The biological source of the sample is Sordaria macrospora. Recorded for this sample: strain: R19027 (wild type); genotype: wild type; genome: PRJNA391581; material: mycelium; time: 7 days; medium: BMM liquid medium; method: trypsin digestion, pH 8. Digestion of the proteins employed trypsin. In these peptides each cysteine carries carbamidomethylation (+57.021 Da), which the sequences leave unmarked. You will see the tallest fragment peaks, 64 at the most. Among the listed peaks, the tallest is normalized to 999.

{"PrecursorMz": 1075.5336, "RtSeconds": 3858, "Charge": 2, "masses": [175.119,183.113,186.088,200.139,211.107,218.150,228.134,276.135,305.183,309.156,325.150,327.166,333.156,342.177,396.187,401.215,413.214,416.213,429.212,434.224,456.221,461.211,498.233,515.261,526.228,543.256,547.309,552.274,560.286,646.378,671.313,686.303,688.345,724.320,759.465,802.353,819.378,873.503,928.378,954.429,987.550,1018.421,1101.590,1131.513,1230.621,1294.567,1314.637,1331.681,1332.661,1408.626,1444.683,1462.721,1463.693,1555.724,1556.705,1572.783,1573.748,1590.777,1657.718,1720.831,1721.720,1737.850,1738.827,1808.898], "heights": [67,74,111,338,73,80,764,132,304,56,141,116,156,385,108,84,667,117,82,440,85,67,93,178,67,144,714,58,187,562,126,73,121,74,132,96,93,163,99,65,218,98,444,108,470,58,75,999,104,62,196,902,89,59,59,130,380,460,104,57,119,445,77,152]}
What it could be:
  NLNAFQMTENNNIVIESAK 0.99
Elemental formula: C91H148N26O32S; Theoretical neutral mass: 2149.0474 Da; Protein: Fimbrin (SMACR_06170, A0A8S8ZRL9); Position in protein: 208-226; Species: Sordaria macrospora; Order not fixed by the main ion series: N1-L2, A18-K19
Peak labels: {"int NA": 186.088, "a2": 200.139, "b2-NH3": 211.107, "y2": 218.150, "b2": 228.134, "int FQ": 276.135, "y3": 305.183, "b3-NH3": 325.150, "int NAF": 333.156, "b3": 342.177, "b4-NH3": 396.187, "b4": 413.214, "y4-H2O": 416.213, "y4": 434.224, "int NNNI": 456.221, "int NAFQ": 461.211, "b5-NH3": 543.256, "y5": 547.309, "b5": 560.286, "y6": 646.378, "b6-NH3": 671.313, "b6": 688.345, "y7": 759.465, "b7-NH3": 802.353, "b7": 819.378, "y8": 873.503, "y9": 987.550, "y10": 1101.590, "y11": 1230.621, "y12": 1331.681, "y13": 1462.721, "y14-H2O": 1572.783, "y14-NH3": 1573.748, "y14": 1590.777, "y15-NH3": 1720.831, "y15": 1737.850, "y16": 1808.898}